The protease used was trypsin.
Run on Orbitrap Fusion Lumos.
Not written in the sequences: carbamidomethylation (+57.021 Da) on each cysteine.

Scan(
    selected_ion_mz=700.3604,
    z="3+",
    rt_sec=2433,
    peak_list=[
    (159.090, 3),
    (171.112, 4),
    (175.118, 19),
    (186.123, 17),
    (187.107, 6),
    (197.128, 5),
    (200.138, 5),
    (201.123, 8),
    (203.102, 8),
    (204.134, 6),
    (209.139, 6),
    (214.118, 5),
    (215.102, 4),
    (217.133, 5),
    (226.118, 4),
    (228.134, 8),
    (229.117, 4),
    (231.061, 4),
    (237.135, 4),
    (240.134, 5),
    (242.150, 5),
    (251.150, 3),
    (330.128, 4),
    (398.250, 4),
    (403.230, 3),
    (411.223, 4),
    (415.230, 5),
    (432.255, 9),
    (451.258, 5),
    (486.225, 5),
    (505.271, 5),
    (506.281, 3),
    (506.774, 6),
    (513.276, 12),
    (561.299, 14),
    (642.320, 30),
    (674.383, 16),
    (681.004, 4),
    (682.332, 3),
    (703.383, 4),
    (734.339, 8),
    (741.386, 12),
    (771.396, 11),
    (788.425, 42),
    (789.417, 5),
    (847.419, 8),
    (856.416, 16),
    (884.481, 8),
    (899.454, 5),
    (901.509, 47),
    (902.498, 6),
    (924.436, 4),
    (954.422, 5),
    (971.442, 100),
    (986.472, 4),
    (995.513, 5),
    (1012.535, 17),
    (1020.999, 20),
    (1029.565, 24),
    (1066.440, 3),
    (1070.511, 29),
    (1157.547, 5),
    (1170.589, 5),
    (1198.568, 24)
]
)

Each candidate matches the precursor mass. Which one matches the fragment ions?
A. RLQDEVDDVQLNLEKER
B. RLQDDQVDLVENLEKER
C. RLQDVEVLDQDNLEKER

RLQDEVDDVQLNLEKER (A).

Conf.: 99%
Ion assignments: 175.118 y(1); 187.107 internal VD-28; 200.138 internal VQ-28; 201.123 internal EV-28; 215.102 internal VD; 228.134 internal VQ; 229.117 internal EV; 231.061 internal DD; 242.150 internal LQ; 330.128 internal VDD; 398.250 b(3); 415.230 y(3)-17; 432.255 y(3); 451.258 y(7)^2; 486.225 b(8)^2; 506.281 y(8)-18^2; 506.774 y(8)-17^2; 513.276 b(4); 561.299 y(4); 642.320 b(5); 674.383 y(5); 741.386 b(6); 771.396 y(6)-17; 788.425 y(6); 856.416 b(7); 884.481 y(7)-17; 901.509 y(7); 954.422 b(8)-17; 971.442 b(8); 1012.535 y(8)-17; 1029.565 y(8); 1070.511 b(9); 1198.568 b(10)